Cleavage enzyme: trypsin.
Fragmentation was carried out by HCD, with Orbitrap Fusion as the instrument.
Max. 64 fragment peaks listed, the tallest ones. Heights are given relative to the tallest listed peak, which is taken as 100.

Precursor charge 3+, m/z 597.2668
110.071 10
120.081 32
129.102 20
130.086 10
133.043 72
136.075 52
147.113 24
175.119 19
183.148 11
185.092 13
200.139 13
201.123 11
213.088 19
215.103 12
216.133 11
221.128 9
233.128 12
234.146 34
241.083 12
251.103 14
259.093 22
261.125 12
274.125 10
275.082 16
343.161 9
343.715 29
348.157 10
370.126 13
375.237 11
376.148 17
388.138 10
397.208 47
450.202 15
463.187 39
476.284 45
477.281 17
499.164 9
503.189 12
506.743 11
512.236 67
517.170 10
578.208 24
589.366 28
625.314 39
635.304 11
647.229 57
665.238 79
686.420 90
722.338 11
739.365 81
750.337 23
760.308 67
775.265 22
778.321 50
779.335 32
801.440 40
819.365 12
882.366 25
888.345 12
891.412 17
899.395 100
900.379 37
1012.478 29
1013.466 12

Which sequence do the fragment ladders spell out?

The neutral mass calculated from the precursor m/z 597.2668 and charge 3+ is 1788.779 Da.

y series, read from the C-terminus, beginning at water plus a proton (19.018):
y1 147.113: +128.095 = K
y2 234.146: +87.033 = S
y3 397.208: +163.062 = Y
y4 512.236: +115.028 = D
y5 625.314: +113.078 = L/I
y6 739.365: +114.051 = N
y7 899.395: +160.030 = C(+57.02)
y8 1012.478: +113.083 = L/I
Step from the final y ion to the whole peptide (MH+): 777.31 = an unread stretch

The b series goes from the N-terminus, and its starting value is a proton (1.007):
b2 213.088: +212.081 = a gap consistent with D + P
b3 376.148: +163.060 = Y
b4 463.187: +87.039 = S
b5 578.208: +115.021 = D
b6 665.238: +87.030 = S
b7 778.321: +113.083 = L/I
b8 891.412: +113.091 = L/I

These singly charged ions give only part of the sequence: [212.081 Da]YSDSLLC(cam)NLDYSK. I and L are not distinguished.

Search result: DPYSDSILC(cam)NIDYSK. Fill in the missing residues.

212.081: DP, 212.080 by calculation
Its calculated mass is 1788.788 Da, and the precursor gives 1788.779.

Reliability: high, 98%
Labelled peaks:
- y1-H2O, 129.102
- y1-NH3, 130.086
- immonium C(cam), 133.043
- immonium Y, 136.075
- y1, 147.113
- a2, 185.092
- int SI, 201.123
- b2, 213.088
- y2-H2O, 216.133
- int PY-CO, 233.128
- y2, 234.146
- int YS, 251.103
- int PY, 261.125
- int LC(cam), 274.125
- int C(cam)N, 275.082
- int NID, 343.161
- a3, 348.157
- b3, 376.148
- y3, 397.208
- y7²⁺, 450.202
- b4, 463.187
- int C(cam)NID, 503.189
- y8²⁺, 506.743
- y4, 512.236
- b5, 578.208
- y5, 625.314
- b6-H2O, 647.229
- b6, 665.238
- y6-NH3, 722.338
- y6, 739.365
- a7, 750.337
- b7-H2O, 760.308
- b7, 778.321
- y7-NH3, 882.366
- b8, 891.412
- y7, 899.395
- y8, 1012.478
Probable co-eluting peptide: EEEEEELVDPLTTVR [z=3] - y1 175.119, b2 259.093, y3 375.237, b3 388.138, y4 476.284, y5 589.366, y6 686.420, b6 775.265, b7 888.345